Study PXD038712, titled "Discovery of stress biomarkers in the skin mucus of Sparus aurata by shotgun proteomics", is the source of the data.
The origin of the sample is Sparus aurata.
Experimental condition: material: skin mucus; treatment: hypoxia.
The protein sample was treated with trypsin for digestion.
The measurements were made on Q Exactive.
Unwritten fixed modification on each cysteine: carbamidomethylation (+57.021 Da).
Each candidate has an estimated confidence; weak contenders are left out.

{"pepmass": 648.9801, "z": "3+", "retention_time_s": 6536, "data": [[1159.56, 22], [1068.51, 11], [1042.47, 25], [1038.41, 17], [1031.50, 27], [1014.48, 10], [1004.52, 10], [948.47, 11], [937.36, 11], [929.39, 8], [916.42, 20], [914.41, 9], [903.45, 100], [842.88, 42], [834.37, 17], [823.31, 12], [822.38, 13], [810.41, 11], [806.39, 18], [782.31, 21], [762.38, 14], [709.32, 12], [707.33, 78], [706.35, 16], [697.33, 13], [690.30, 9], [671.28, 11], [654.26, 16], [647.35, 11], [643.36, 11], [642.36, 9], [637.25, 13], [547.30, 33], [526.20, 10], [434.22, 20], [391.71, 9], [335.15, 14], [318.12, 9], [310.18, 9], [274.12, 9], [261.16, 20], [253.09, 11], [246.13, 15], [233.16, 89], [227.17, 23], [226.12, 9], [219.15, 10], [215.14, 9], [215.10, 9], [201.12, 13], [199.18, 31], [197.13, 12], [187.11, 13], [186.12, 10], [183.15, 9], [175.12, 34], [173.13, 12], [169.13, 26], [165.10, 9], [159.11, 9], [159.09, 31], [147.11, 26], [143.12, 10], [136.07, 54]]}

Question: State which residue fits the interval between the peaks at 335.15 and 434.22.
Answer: The step is 99.07; valine (V) has residue mass 99.07 and matches it.

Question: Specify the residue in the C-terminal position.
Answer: R, that is, arginine.

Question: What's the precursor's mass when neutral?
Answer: 1943.918 Da [(m/z − 1.00728) × 3].

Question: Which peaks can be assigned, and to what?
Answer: 175.12 [y1 +R], 335.15 [y2 +C], 434.22 [y3 +V], 547.30 [y4 +L], 707.33 [y5 +C], 806.39 [y6 +V], 903.45 [y7 +P], 1031.50 [y8 +Q], 1159.56 [y9 +Q], 842.88 [y13++], 916.42 [y14++ +F], 261.16 [b2 +LF], 914.41 [b7], 1042.47 [b8 +Q], 318.12 [y2-NH3], 690.30 [y5-NH3], 1014.48 [y8-NH3], 697.33 [y11-H2O++], 834.37 [y13-NH3++], 233.16 [a2], 169.13 [int PV-CO], 197.13 [int PV], 226.12 [int QP], 246.13 [int CL-CO], 253.09 [int DH], 274.12 [int CL], 526.20 [int CLDH]

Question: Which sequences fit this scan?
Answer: {"LFCLDHQQPVCLVCR": 0.98}

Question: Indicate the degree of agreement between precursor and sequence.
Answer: The deviation from the calculated m/z of 648.9796 is +0.8 ppm.

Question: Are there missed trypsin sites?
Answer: None were missed.